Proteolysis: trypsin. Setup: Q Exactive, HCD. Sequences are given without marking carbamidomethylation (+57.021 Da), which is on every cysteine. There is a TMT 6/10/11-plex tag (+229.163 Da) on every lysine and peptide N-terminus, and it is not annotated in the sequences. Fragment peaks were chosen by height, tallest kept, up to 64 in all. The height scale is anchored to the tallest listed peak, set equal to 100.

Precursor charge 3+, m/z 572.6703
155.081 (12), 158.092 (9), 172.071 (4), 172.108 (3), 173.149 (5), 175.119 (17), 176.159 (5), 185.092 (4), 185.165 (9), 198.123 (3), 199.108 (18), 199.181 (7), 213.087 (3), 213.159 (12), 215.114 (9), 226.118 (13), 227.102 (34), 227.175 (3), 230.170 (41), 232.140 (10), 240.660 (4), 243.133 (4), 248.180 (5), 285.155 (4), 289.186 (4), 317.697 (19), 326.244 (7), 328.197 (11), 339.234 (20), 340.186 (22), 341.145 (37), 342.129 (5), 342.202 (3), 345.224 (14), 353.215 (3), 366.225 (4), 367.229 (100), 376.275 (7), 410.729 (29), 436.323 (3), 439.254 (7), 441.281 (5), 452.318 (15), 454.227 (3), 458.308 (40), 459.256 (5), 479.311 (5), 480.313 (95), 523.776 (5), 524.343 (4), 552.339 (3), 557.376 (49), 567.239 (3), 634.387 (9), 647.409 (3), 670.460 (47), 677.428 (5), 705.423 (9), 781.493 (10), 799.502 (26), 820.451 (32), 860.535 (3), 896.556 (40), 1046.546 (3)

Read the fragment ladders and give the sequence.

A precursor at m/z 572.6703 with charge 3+ means a neutral mass of 1714.989 Da.

y ions: C-terminus first, starting mass water plus a proton (19.018):
y1 175.119: +156.101 = R
y2 232.140: +57.021 = G
y3 345.224: +113.084 = L/I
y4 458.308: +113.084 = L/I
y5 557.376: +99.068 = V
y6 670.460: +113.084 = L/I
y7 799.502: +129.042 = E
y8 896.556: +97.054 = P
Beyond the last y ion, up to the whole peptide (MH+): 819.44 = a gap, not read here

b ions read from the N-terminal end; the starting point is a proton (1.007):
b1 367.229: +366.222 = H with the terminal +229.16
b2 480.313: +113.084 = L/I
b4 634.387: +154.074 = perhaps G + P (order unknown)
b5 705.423: +71.036 = A
b6 820.451: +115.028 = D
b8 1046.546: +226.095 = perhaps E + P (order unknown)

Together the steps give HL{154.074}ADPELVLLGR, with each open stretch written as its mass. Any L could be I.

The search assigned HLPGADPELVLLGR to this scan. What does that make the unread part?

Gap 154.074 -> PG (154.074)
Its calculated mass is 1714.993 Da, and the precursor gives 1714.989.

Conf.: 99%
Fragment matches:
| m/z | ion |
|---|---|
| 175.119 | y1 |
| 232.140 | y2 |
| 345.224 | y3 |
| 458.308 | y4 |
| 557.376 | y5 |
| 670.460 | y6 |
| 799.502 | y7 |
| 896.556 | y8 |
| 367.229 | b1 |
| 480.313 | b2 |
| 240.660 | b2²⁺ |
| 289.186 | b3²⁺ |
| 634.387 | b4 |
| 317.697 | b4²⁺ |
| 705.423 | b5 |
| 353.215 | b5²⁺ |
| 820.451 | b6 |
| 410.729 | b6²⁺ |
| 459.256 | b7²⁺ |
| 1046.546 | b8 |
| 523.776 | b8²⁺ |
| 158.092 | y1-NH3 |
| 215.114 | y2-NH3 |
| 328.197 | y3-NH3 |
| 441.281 | y4-NH3 |
| 781.493 | y7-H2O |
| 339.234 | a1 |
| 452.318 | a2 |
| 677.428 | a5 |
| 155.081 | internal PG |
| 185.092 | internal DP-CO |
| 185.165 | internal LV-CO |
| 199.108 | internal PE-CO |
| 199.181 | internal LL-CO |
| 213.087 | internal DP |
| 213.159 | internal LV |
| 226.118 | internal PGA |
| 227.102 | internal PE |
| 227.175 | internal LL |
| 243.133 | internal EL |
| 326.244 | internal LVL |
| 340.186 | internal PEL |
| 341.145 | internal PGAD |
| 342.129 | internal DPE |
| 342.202 | internal ELV |
| 439.254 | internal PELV |
| 552.339 | internal PELVL |
| 567.239 | internal PGADPE |
| 230.170 | tag ion |